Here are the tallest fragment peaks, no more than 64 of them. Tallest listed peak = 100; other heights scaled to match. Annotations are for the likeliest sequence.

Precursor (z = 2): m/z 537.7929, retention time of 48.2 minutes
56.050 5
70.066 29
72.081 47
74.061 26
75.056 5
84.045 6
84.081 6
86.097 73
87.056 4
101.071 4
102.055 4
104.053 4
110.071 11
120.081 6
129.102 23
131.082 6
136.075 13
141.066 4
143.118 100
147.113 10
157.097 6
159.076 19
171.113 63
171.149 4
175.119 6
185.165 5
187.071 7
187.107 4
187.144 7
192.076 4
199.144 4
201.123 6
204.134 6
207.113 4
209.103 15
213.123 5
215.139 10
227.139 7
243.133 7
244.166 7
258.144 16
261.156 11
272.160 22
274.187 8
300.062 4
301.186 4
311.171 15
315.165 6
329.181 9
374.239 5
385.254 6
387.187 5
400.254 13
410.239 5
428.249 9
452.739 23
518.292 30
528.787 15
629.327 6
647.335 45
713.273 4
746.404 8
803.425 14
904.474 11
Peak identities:
| m/z | ion |
|---|---|
| 147.113 | y1 |
| 204.134 | y2 |
| 261.156 | y3 |
| 374.239 | y4 |
| 518.292 | y6 |
| 647.335 | y7 |
| 746.404 | y8 |
| 803.425 | y9 |
| 904.474 | y10 |
| 452.739 | y10^2 |
| 171.113 | b2 |
| 272.160 | b3 |
| 329.181 | b4 |
| 428.249 | b5 |
| 129.102 | y1-H2O |
| 187.107 | y2-NH3 |
| 629.327 | y7-H2O |
| 315.165 | y7-H2O^2 |
| 311.171 | b4-H2O |
| 410.239 | b5-H2O |
| 143.118 | a2 |
| 244.166 | a3 |
| 301.186 | a4 |
| 400.254 | a5 |
| 528.787 | prec-H2O^2 |
| 131.082 | int(TG-CO) |
| 141.066 | int(TG-H2O) |
| 157.097 | int(GV) |
| 159.076 | int(TG) |
| 187.071 | int(EG) |
| 187.144 | int(IT-CO) |
| 201.123 | int(SL) |
| 215.139 | int(IT) |
| 258.144 | int(TGV) |
| 387.187 | int(TGVE) |
| 72.081 | imm V |
| 74.061 | imm T |
| 84.045 | imm E-H2O |
| 84.081 | imm K-NH3 |
| 86.097 | imm L/I |
| 102.055 | imm E |
Sequence: GITGVEGSLGGK
Certainty: 99%
Monoisotopic mass: 1073.5717 Da | Error: -0.4 ppm | Bond coverage: 9 of 11 | Protein match: Large ribosomal subunit protein mL46 N-terminal domain-containing protein (CNAG_02842, J9VK85) | Protein's organism: Cryptococcus neoformans | Measured neutral mass: 1073.571 Da | Order not shown by the fragments: G1-I2, G7-S8

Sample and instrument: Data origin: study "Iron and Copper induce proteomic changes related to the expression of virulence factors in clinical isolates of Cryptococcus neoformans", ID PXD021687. The biological source of the sample is Cryptococcus neoformans VNI. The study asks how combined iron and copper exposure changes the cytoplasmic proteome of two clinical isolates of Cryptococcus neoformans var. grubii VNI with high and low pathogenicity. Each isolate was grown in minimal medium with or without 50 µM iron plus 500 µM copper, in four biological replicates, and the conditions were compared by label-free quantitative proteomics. Experimental condition: strain: clinical isolate 2807 (VNI); material: cytoplasmic protein extract of yeast cells; medium: minimal medium. For digestion, trypsin was used. Instrument for these spectra: Q Exactive HF.